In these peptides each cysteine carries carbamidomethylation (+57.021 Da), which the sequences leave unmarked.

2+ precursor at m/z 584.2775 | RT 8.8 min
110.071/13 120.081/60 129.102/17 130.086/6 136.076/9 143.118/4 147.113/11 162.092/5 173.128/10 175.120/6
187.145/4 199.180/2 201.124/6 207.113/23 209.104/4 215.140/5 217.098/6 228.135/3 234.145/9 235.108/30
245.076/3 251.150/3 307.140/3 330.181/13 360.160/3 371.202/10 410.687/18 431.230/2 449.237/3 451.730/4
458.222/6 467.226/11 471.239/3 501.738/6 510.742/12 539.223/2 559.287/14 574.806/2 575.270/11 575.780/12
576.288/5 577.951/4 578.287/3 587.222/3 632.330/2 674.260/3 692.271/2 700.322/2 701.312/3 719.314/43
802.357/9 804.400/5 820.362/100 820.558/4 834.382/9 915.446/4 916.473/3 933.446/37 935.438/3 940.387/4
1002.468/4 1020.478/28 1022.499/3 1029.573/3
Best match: FSITCSTHSK
Match confidence: 99%
Other candidates: none
PTMs: only the fixed ones
Theoretical neutral mass: 1166.5390 Da
Precursor error: +1.2 ppm
Share of listed intensity explained: 80%
Bonds covered: 8 of 9
Identified fragments:
m/z 110.071: immonium H
m/z 120.081: immonium F
m/z 129.102: y1-H2O
m/z 130.086: y1-NH3
m/z 147.113: y1
m/z 173.128: internal-SI-CO
m/z 187.145: internal-IT-CO
m/z 201.124: internal-SI
m/z 207.113: a2
m/z 215.140: internal-IT
m/z 217.098: b2-H2O
m/z 234.145: y2
m/z 235.108: b2
m/z 330.181: b3-H2O
m/z 360.160: y6^2
m/z 371.202: y3
m/z 410.687: y7^2
m/z 431.230: b4-H2O
m/z 449.237: b4
m/z 458.222: y8-H2O^2
m/z 467.226: y8^2
m/z 501.738: y9-H2O^2
m/z 510.742: y9^2
m/z 559.287: y5
m/z 575.270: p-H2O^2
m/z 719.314: y6
m/z 802.357: y7-H2O
m/z 820.362: y7
m/z 933.446: y8
m/z 1002.468: y9-H2O
m/z 1020.478: y9

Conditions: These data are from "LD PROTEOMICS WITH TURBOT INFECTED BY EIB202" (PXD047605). The biological source of the sample is Scophthalmus maximus. Sample details: material: liver lipid droplets; time: 48 hours post-injection; treatment: PBS injection (control). Digestion of the proteins employed trypsin. MS/MS on Q Exactive HF, fragmentation by HCD.